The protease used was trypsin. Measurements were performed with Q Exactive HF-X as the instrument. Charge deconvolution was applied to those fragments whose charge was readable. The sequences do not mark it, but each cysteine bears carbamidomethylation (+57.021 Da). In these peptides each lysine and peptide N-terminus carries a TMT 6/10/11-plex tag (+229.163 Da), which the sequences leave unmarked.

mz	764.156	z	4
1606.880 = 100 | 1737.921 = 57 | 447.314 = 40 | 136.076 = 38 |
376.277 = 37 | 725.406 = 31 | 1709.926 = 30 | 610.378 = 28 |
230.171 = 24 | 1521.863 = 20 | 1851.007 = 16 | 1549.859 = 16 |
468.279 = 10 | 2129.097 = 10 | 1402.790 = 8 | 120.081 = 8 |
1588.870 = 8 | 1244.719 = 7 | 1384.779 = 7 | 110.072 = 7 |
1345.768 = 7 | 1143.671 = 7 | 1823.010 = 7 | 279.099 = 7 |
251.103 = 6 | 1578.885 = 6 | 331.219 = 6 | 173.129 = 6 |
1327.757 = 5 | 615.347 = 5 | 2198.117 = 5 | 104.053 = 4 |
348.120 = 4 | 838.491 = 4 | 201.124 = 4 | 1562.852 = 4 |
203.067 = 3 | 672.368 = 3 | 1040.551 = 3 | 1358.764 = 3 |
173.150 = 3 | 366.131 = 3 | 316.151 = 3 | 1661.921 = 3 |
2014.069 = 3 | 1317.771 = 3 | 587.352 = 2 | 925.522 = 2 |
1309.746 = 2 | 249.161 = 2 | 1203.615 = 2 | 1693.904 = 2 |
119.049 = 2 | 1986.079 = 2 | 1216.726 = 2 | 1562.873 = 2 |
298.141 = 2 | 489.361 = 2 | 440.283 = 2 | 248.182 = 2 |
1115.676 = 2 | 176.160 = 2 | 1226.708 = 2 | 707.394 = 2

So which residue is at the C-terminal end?
K (lysine).

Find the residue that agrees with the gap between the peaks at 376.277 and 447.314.
The difference is 71.037, which corresponds to alanine (A), residue mass 71.037.

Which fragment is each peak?
376.277: y(1) +K | 447.314: y(2) +A | 610.378: y(3) +Y | 725.406: y(4) +D | 838.491: y(5) +L | 925.522: y(6) +S | 1040.551: y(7) +D | 1203.615: y(8) +Y | 331.219: b(1) +T | 468.279: b(2) +H | 615.347: b(3) +F | 672.368: b(4) +G | 1143.671: b(7) +GGK | 1244.719: b(8) +T | 1345.768: b(9) +T | 1402.790: b(10) +G | 1549.859: b(11) +F | 1606.880: b(12) +G | 1737.921: b(13) +M | 1851.007: b(14) +I | 2014.069: b(15) +Y | 2129.097: b(16) +D | 707.394: y(4)-H2O | 1226.708: b(8)-H2O | 1327.757: b(9)-H2O | 1384.779: b(10)-H2O | 1588.870: b(12)-H2O | 2198.117: b(17)-H2O | 440.283: a(2) | 587.352: a(3) | 1115.676: a(7) | 1216.726: a(8) | 1317.771: a(9) | 1521.863: a(11) | 1578.885: a(12) | 1709.926: a(13) | 1823.010: a(14) | 1986.079: a(15) | 173.129: internal SL-CO | 201.124: internal SL | 203.067: internal DS | 251.103: internal YD-CO | 279.099: internal YD | 298.141: internal DSL-H2O | 316.151: internal DSL | 348.120: internal YDS-H2O | 366.131: internal YDS | 104.053: Imm-M | 110.072: Imm-H | 120.081: Imm-F | 136.076: Imm-Y | 230.171: intact tag

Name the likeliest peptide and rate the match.
THFGGGKTTGFGMIYDSLDYAK, probability 0.99